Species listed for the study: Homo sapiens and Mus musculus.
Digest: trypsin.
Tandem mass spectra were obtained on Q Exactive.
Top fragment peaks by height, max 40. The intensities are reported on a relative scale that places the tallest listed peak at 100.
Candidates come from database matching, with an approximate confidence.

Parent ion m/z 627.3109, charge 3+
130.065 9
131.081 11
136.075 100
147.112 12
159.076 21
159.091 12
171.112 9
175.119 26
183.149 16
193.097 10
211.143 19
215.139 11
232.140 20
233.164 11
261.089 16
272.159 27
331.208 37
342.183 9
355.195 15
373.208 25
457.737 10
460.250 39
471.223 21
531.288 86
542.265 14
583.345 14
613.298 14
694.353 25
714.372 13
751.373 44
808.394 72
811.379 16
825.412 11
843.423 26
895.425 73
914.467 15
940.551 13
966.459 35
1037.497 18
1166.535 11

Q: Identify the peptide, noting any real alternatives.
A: TGLTPLMEAASGGYAEVGR (99%)

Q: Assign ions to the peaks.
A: 136.075 -> Y immonium | 531.288 -> y5 | 895.425 -> y9 | 808.394 -> y8 | 751.373 -> y7 | 460.250 -> y4 | 331.208 -> y3 | 966.459 -> y10 | 272.159 -> b3 | 843.423 -> b8 | 175.119 -> y1 | 694.353 -> y6 | 373.208 -> b4 | 159.076 -> b2 | 471.223 -> int(PLME) | 232.140 -> y2 | 211.143 -> int(PL) | 1037.497 -> y11 | 183.149 -> int(PL-CO) | 261.089 -> int(ME) | 914.467 -> b9 | 355.195 -> b4-H2O | 613.298 -> int(PLMEAA) | 542.265 -> int(PLMEA) | 583.345 -> b6 | 1166.535 -> y12 | 215.139 -> int(LT) | 825.412 -> b8-H2O | 131.081 -> a2 | 342.183 -> int(PLM) | 171.112 -> int(GL)